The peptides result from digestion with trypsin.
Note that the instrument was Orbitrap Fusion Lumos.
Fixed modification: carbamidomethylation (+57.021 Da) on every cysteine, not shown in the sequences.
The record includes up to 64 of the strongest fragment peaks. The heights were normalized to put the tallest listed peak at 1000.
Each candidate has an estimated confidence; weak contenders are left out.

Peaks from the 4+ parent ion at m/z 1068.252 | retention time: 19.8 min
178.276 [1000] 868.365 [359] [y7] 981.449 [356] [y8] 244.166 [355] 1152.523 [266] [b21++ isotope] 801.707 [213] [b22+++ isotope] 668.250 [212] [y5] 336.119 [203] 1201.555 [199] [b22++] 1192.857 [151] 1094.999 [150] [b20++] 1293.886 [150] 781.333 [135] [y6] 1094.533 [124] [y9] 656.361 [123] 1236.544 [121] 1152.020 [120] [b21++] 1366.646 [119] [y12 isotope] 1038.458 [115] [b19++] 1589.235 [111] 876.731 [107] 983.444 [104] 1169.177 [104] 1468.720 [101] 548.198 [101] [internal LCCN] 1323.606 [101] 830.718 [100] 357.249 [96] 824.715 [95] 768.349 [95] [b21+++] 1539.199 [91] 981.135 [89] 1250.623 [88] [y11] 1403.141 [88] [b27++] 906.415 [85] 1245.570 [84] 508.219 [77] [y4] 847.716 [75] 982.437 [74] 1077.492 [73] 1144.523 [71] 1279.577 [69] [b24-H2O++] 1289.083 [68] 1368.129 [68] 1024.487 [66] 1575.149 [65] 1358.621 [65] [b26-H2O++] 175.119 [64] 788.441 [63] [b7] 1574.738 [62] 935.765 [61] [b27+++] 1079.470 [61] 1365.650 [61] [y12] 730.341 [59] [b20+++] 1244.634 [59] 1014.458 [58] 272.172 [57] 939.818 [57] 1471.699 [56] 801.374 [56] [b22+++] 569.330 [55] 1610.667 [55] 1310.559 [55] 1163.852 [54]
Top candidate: SVIHHLTAASSEM[+15.9949]DEEHGQLNVSSSAAVDGVIISLCCNSK with an M+1 precursor
Estimated confidence: fairly high, 90%
Lower-ranked matches: n/a
Backbone bonds with an ion: 14 of 39; Observed mass: 4268.979 Da (M+1 peak); Order taken from the database: S1-T7, A8-Q19, S23-A27, G30-V31, C37-K40